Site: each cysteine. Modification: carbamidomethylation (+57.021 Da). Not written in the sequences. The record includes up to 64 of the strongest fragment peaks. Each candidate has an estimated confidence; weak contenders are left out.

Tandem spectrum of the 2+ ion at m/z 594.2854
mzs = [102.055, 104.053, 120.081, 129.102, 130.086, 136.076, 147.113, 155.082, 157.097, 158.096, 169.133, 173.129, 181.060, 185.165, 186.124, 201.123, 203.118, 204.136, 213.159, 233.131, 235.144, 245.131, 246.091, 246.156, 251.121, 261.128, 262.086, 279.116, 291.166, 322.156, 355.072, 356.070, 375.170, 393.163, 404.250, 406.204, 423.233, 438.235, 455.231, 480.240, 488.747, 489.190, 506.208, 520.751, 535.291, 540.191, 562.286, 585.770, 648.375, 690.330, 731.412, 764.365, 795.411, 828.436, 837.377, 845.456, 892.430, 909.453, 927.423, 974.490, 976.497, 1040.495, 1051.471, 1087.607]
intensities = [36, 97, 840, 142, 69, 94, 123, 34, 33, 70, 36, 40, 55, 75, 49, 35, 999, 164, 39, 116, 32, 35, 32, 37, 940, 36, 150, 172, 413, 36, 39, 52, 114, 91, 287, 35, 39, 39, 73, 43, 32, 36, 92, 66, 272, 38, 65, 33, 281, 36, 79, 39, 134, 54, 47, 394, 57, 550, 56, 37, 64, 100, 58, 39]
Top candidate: FMNM[+15.9949]LMLSGK (0.99)
Modified residues: oxidation on M4 | Calculated monoisotopic mass: 1186.5549 Da | Precursor error: +1.2 ppm | Backbone bonds with an ion: 9 of 9 | Protein's organism: Burkholderia thailandensis | Order not shown by the fragments: none
Peaks accounted for:
  147.113 y1
  204.136 y2
  291.166 y3
  404.250 y4
  535.291 y5
  648.375 y6
  795.411 y7
  909.453 y8
  455.231 y8 2+
  1040.495 y9
  520.751 y9 2+
  279.116 b2
  393.163 b3
  540.191 b4
  129.102 y1-H2O
  130.086 y1-NH3
  186.124 y2-H2O
  731.412 y7-CH4SO
  845.456 y8-CH4SO
  892.430 y8-NH3
  423.233 y8-CH4SO 2+
  976.497 y9-CH4SO
  251.121 a2
  562.286 precursor-CH4SO 2+
  585.770 precursor-NH3 2+
  173.129 int(LS-CO)
  201.123 int(LS)
  233.131 int(M[+15.9949]L-CO)
  245.131 int(LM)
  246.091 int(MN)
  261.128 int(M[+15.9949]L)
  262.086 int(NM[+15.9949])
  375.170 int(NM[+15.9949]L)
  506.208 int(MNM[+15.9949]L)
  104.053 M immonium
  120.081 F immonium

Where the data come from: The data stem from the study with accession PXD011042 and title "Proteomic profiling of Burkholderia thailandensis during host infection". Species in the dataset: Homo sapiens and Burkholderia thailandensis. Sample conditions: extract: total lysate (input); fraction: gel band 9. For digestion, trypsin was used. Acquired on Q Exactive.